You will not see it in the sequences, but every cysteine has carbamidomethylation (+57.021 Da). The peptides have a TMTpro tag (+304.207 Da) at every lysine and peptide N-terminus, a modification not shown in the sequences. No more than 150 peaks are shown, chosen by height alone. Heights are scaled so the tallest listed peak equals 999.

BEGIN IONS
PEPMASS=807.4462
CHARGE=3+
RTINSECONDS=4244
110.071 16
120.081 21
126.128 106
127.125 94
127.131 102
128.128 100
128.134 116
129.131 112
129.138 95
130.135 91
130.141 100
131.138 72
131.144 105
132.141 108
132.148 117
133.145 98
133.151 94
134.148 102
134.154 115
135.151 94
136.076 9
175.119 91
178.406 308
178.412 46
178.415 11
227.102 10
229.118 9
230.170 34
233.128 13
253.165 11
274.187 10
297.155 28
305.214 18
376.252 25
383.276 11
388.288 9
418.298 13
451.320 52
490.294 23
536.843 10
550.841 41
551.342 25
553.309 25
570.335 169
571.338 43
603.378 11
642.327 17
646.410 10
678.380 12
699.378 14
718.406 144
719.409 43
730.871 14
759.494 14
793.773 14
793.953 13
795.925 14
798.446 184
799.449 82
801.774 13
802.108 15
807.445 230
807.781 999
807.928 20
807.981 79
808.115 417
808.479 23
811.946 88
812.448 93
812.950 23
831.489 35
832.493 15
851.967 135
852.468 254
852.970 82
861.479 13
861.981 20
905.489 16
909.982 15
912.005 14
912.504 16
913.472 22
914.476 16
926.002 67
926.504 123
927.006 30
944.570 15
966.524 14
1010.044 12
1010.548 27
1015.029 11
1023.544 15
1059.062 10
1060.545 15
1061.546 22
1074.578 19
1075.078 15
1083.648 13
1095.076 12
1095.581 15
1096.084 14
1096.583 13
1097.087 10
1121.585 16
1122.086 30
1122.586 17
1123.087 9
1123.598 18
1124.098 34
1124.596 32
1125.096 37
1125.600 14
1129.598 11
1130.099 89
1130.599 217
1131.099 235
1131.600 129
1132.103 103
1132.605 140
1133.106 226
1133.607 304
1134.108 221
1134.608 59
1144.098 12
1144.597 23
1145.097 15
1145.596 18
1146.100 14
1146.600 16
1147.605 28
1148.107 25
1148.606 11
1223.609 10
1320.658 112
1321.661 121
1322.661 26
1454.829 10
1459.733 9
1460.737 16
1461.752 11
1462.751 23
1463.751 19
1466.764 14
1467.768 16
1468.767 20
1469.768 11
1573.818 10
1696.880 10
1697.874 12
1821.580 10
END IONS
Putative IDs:
1. ANIDILRPYFDVEPAQVR - confident
Modifications: only the fixed ones; Theoretical neutral mass: 2419.3184 Da; Error: -0.7 ppm; Intensity explained: 49%; Bond coverage: 16 of 17; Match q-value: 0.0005; From protein: Protein YIPF3 (YIPF3, Q9GZM5); Neutral mass: 2419.317 Da; Termini: one end was not made by the enzyme; Residues whose order the peaks leave open: P14-A15
Peaks accounted for:
  120.081 Imm-F
  126.128 reporter ion
  127.125 reporter ion
  127.131 reporter ion
  128.128 reporter ion
  128.134 reporter ion
  129.131 reporter ion
  129.138 reporter ion
  130.135 reporter ion
  130.141 reporter ion
  131.138 reporter ion
  131.144 reporter ion
  132.141 reporter ion
  132.148 reporter ion
  133.145 reporter ion
  133.151 reporter ion
  134.148 reporter ion
  134.154 reporter ion
  135.151 reporter ion
  136.076 Imm-Y
  175.119 y1
  227.102 int EP
  229.118 int ID
  274.187 y2
  297.155 int PAQ
  305.214 cleaved tag
  376.252 b1
  383.276 int ILR
  490.294 b2
  550.841 b7^2
  551.342 b7^2 13C
  553.309 y5-17
  570.335 y5
  571.338 y5 13C
  603.378 b3
  699.378 y6
  718.406 b4
  719.409 b4 13C
  798.446 y7
  799.449 y7 13C
  801.774 prec-17^3
  802.108 prec-17^3 13C
  807.445 prec^3
  811.946 b11^2
  812.448 b11^2 13C
  812.950 b11^2 13C2
  831.489 b5
  832.493 b5 13C
  851.967 y14^2
  852.468 b12-18^2
  852.970 b12-18^2 13C
  861.479 b12^2
  861.981 b12^2 13C
  913.472 y8
  914.476 y8 13C
  926.002 b13^2
  926.504 b13^2 13C
  927.006 b13^2 13C2
  944.570 b6
  1010.044 b15^2
  1010.548 b15^2 13C
  1060.545 y9
  1083.648 b7-17
  1223.609 y10
  1320.658 y11
  1321.661 y11 13C
  1322.661 y11 13C2
  1459.733 y12-17
  1460.737 y12-17 13C
  1461.752 y12-17 13C2

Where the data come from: Origin (species): Homo sapiens. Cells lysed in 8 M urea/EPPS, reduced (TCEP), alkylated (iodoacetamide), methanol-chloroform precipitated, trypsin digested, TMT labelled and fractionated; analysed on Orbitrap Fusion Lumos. Proteolytic enzyme: trypsin. Instrument: Orbitrap Fusion Lumos, HCD.